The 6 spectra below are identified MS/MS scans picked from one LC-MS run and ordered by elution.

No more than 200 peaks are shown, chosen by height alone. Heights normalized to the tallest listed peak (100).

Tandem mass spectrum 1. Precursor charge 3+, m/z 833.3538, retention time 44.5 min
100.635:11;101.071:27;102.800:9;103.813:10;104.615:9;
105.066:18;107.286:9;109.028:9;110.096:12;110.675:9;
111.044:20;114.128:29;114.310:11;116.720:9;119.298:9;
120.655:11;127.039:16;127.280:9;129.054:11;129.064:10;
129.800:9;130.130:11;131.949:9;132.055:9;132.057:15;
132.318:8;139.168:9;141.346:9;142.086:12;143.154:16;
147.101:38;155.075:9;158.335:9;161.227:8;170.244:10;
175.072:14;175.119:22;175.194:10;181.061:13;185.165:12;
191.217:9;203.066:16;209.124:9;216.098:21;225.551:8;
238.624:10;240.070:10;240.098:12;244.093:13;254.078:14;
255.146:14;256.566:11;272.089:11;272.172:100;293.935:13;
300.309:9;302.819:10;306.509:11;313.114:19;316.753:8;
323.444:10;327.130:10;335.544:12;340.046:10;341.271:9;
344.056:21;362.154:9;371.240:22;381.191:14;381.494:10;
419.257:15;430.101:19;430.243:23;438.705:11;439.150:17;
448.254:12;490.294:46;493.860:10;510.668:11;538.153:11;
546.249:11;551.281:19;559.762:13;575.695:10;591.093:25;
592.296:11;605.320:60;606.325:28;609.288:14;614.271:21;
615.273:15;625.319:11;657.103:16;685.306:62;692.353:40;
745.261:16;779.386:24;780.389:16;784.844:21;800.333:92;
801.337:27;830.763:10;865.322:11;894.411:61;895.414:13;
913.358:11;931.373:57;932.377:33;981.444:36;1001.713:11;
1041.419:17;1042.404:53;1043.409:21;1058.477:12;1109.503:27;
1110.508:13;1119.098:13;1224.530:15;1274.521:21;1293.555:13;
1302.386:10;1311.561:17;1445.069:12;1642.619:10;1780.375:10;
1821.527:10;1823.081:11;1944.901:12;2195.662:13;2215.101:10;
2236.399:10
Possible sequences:
- (+304.21)-GGADSSDSQDSQQMDAY(+79.97)VPR [secure, 99%]
Chemical formula: C91[13C]7H154N27[15N]2O43PS
Theoretical neutral mass: 2497.0389 Da
Bonds covered: 17 of 19
Peak annotations:
ion	m/z
y2	272.172
y6	800.333
y5	685.306
b7	894.411
b4	605.320
y7	931.373
y8-NH3	1042.404
b3	490.294
b5	692.353
b8	981.444
y7 iso1	932.377
b4 iso1	606.325
b9	1109.503
Q immonium	101.071
y6 iso1	801.337
b6	779.386
y3	371.240
y1	175.119
y4	614.271
y10	1274.521
internal-SQ	216.098
y8-NH3 iso1	1043.409
internal-DAY(+79.97)	430.101
y8-H2O	1041.419
b11	1311.561
b6 iso1	780.389
internal-DS	203.066
b10	1224.530
b2	419.257
y4 iso1	615.273
internal-SS	175.072
y2-NH3	255.146
internal-QD	244.093
b7 iso1	895.414
b9 iso1	1110.508
b11-H2O	1293.555
y7-H2O	913.358
reporter ion	130.130
internal-GA	129.064

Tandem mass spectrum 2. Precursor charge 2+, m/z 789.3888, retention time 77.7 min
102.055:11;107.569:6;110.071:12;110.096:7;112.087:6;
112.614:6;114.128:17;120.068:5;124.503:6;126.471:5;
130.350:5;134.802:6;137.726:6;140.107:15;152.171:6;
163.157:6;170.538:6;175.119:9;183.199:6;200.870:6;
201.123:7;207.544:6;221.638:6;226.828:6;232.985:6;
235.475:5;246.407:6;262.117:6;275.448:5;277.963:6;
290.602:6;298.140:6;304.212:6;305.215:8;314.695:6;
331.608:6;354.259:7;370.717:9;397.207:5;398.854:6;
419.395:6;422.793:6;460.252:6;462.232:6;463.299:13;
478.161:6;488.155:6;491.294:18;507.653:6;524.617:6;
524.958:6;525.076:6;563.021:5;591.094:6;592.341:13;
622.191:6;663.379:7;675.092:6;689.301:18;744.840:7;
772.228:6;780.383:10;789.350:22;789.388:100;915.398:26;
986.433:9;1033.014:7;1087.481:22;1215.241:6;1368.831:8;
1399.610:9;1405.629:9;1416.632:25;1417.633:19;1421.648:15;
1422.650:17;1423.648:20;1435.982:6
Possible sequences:
- (+304.21)-WTAPEAISY(+79.97)R [secure, 99%]
Chemical formula: C63[13C]7H106N15[15N]2O22P
Theoretical neutral mass: 1576.7611 Da
Bonds covered: 5 of 9
Peak annotations:
ion	m/z
precursor^2	789.388
y7	915.398
y9	1087.481
y5	689.301
b1	491.294
a1	463.299
b2	592.341
E immonium	102.055
precursor-H2O^2	780.383
y1	175.119
y8	986.433
cleaved tag	305.215
b3	663.379
internal-APE	298.140
R-NH3 immonium	112.087
y3-NH3	488.155

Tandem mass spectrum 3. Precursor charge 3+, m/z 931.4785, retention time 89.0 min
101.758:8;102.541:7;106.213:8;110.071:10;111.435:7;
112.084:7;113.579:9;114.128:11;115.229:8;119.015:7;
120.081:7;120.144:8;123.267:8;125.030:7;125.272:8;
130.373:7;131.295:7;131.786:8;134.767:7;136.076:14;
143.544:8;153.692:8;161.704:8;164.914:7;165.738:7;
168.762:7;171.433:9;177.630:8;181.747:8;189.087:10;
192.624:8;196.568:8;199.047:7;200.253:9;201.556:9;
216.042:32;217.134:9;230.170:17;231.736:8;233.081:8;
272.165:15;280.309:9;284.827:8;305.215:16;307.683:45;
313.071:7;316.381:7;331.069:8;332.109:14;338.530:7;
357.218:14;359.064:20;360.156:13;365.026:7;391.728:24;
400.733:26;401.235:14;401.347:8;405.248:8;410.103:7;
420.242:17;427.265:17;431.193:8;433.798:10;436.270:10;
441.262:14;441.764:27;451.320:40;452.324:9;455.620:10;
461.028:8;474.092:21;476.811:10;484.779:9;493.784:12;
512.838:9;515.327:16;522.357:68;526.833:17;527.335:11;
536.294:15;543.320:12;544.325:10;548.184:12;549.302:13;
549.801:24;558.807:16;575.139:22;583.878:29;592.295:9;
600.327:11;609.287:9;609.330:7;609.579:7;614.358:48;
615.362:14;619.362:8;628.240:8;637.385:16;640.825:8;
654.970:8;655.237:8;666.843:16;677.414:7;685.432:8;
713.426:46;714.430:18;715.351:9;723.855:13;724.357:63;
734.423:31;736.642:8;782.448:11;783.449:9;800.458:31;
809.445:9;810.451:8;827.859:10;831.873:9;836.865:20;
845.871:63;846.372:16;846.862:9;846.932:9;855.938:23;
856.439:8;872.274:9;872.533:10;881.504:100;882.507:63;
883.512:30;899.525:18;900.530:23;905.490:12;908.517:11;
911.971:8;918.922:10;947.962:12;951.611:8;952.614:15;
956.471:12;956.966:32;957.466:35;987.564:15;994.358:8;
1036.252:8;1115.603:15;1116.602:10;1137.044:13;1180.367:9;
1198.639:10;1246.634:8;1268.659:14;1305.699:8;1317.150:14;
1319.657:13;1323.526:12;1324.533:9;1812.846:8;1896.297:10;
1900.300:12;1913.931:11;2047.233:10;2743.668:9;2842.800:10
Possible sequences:
- (+304.21)-DK(+304.21)VTIADDY(+79.97)SDPFDAK(+304.21) [probable, 90%]
Chemical formula: C103[13C]21H194N21[15N]6O42P
Theoretical neutral mass: 2791.4139 Da
Bonds covered: 7 of 15
Peak annotations:
ion	m/z
y5	881.504
y2	522.357
y5 iso1	882.507
y1	451.320
Y(ph) immonium	216.042
y5 iso2	883.512
b1	420.242
b4^2	526.833
y3	637.385
cleaved tag	305.215
Y immonium	136.076
b11^2	956.471
b4^2 iso1	527.335
y1 iso1	452.324
b3	951.611
F immonium	120.081

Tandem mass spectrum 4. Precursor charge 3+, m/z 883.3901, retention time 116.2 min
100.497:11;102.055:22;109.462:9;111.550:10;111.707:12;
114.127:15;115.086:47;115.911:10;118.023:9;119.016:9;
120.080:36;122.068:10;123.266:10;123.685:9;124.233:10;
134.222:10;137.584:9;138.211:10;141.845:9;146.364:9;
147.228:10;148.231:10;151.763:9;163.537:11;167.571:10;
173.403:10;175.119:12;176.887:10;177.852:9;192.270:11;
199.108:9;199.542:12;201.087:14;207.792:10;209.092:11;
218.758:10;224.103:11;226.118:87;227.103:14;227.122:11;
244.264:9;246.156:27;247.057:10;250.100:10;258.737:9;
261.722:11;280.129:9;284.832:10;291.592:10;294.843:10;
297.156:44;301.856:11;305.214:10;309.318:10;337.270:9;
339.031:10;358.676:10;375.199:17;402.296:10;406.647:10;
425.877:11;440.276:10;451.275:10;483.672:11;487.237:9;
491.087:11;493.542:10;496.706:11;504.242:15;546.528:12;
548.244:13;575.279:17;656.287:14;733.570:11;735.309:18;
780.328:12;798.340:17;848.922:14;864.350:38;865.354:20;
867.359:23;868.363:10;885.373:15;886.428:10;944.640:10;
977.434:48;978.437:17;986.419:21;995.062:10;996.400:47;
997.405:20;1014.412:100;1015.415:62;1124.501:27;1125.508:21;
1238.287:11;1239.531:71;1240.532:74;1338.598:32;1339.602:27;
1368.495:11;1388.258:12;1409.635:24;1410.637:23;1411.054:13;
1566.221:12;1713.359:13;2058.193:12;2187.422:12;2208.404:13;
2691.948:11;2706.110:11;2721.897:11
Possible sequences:
- (+304.21)-Y(+79.97)YSSEPQAVDFLEC(+57.02)AEEAR [probable, 85%]
- (+304.21)-YY(+79.97)SSEPQAVDFLEC(+57.02)AEEAR [outside chance, 15%]
Chemical formula: C106[13C]7H168N25[15N]2O42PS
Theoretical neutral mass: 2647.1474 Da
Bonds covered: 16 of 18
Peak annotations (first sequence):
ion	m/z
b5	1014.412
b7 iso1	1240.532
b7	1239.531
b5 iso1	1015.415
y8	977.434
b5-H2O	996.400
internal-PQA	297.156
y7	864.350
F immonium	120.080
y11	1338.598
y2	246.156
y9	1124.501
y11 iso1	1339.602
b9	1409.635
b9 iso1	1410.637
b4-H2O	867.359
E immonium	102.055
y9 iso1	1125.508
a5	986.419
y7 iso1	865.354
b5-H2O iso1	997.405
y6	735.309
b3	798.340
y5	575.279
y8 iso1	978.437
y3	375.199
y4	504.242
b4	885.373
b1	548.244
y1	175.119
b3-H2O	780.328
cleaved tag	305.214
b4-H2O iso1	868.363

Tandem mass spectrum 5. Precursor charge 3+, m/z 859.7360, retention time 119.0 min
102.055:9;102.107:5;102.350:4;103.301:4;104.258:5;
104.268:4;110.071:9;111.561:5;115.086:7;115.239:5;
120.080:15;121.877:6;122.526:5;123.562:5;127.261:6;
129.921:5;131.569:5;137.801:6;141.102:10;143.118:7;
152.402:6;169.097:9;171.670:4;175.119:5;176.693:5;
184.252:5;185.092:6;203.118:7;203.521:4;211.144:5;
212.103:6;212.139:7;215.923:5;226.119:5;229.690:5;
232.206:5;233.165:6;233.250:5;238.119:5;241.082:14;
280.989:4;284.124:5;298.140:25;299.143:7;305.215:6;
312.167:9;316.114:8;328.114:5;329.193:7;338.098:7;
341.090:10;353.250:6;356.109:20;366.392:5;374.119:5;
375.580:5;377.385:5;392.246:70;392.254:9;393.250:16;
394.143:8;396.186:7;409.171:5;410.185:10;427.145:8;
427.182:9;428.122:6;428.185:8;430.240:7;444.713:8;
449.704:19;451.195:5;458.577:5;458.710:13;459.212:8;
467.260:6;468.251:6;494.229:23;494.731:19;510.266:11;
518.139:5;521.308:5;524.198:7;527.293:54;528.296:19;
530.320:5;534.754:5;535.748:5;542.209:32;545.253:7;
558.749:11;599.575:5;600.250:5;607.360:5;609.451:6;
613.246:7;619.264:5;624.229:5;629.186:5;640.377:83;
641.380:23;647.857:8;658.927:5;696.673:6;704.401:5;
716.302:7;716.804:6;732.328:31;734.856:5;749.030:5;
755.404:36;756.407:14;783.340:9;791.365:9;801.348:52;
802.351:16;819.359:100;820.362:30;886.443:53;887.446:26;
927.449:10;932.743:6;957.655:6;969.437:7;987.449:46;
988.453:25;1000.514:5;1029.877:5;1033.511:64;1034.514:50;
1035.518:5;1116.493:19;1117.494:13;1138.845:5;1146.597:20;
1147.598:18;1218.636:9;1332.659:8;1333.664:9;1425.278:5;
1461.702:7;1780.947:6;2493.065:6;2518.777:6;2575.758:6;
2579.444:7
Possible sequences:
- (+304.21)-SPY(+79.97)SPAEEDALFMDLPTGPR [secure, 99%]
Chemical formula: C105[13C]7H171N24[15N]2O39PS
Theoretical neutral mass: 2576.1831 Da
Bonds covered: 15 of 19
Peak annotations:
ion	m/z
b4	819.359
y6	640.377
b1	392.246
y9	1033.511
y5	527.293
y8	886.443
b4-H2O	801.348
y9 iso1	1034.514
b6	987.449
y7	755.404
internal-PAEED	542.209
b3	732.328
b4 iso1	820.362
y8 iso1	887.446
b6 iso1	988.453
internal-PAE	298.140
y6 iso1	641.380
y10	1146.597
internal-EED-H2O	356.109
y5 iso1	528.296
b7	1116.493
y10 iso1	1147.598
b1 iso1	393.250
b4-H2O iso1	802.351
F immonium	120.080
y7 iso1	756.407
b7 iso1	1117.494
y5-NH3	510.266
internal-PY(+79.97)	341.090
internal-PA-CO	141.102
E immonium	102.055
internal-PAEE	427.182
y3-NH3	312.167
a4	791.365
internal-PA	169.097
y12 iso1	1333.664
internal-EDA	316.114
y12	1332.659
internal-FMD	394.143
b6-H2O	969.437
y4	430.240
internal-PAEEDA	613.246
y3	329.193
internal-PAE iso1	299.143
y13	1461.702
internal-PY(+79.97)S	428.122
internal-SP	185.092
cleaved tag	305.215
internal-EED	374.119
y9 iso2	1035.518
y1	175.119
internal-LP	211.144

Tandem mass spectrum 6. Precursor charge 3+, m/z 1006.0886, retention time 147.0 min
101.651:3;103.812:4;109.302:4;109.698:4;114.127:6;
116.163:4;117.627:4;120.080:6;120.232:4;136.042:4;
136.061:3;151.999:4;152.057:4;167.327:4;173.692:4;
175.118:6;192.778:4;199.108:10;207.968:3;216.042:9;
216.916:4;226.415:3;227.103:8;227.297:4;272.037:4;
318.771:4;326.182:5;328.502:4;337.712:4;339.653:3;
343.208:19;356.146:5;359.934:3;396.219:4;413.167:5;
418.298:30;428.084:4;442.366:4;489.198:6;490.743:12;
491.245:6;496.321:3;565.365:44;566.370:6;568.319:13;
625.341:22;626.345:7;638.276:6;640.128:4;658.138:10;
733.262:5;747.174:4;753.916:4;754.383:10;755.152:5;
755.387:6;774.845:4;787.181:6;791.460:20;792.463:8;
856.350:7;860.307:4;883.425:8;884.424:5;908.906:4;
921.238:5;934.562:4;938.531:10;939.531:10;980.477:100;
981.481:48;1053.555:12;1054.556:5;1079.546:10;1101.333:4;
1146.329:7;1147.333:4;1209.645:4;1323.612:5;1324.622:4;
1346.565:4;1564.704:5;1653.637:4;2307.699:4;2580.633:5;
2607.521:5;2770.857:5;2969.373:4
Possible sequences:
- (+304.21)-LFPEFDDS(+79.97)DY(+79.97)DEVPEEGPGAPAR [secure, 99%]
Chemical formula: C121[13C]7H185N27[15N]2O51P2
Theoretical neutral mass: 3015.2425 Da
Bonds covered: 14 of 22
Peak annotations:
ion	m/z
y10	980.477
y10 iso1	981.481
b2	565.365
b1	418.298
y7	625.341
b4	791.460
y3	343.208
y6	568.319
y10^2	490.743
b6	1053.555
internal-PE-CO	199.108
b5	938.531
y8	754.383
y11	1079.546
b5 iso1	939.531
Y(ph) immonium	216.042
internal-PE	227.103
b4 iso1	792.463
y9	883.425
y7 iso1	626.345
y1	175.118
F immonium	120.080
b2 iso1	566.370
y10^2 iso1	491.245
y8 iso1	755.387
internal-PEFD	489.198
y9 iso1	884.424
internal-PEE	356.146
y13	1323.612
y3-NH3	326.182
internal-PEEG	413.167
b6 iso1	1054.556
y13 iso1	1324.622

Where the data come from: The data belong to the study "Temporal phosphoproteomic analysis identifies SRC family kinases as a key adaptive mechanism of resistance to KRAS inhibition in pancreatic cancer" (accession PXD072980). Origin (species): Homo sapiens. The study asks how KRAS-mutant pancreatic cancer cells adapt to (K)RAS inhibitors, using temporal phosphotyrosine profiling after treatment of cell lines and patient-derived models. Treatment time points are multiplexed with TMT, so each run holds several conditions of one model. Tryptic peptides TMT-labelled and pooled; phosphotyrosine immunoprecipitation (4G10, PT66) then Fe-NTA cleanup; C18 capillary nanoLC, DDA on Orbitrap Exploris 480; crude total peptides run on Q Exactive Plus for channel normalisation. Sample details: strain: SU.86.86; material: pancreatic cancer cells. The digest was prepared with trypsin. Run on Orbitrap Exploris 480, fragmented with HCD.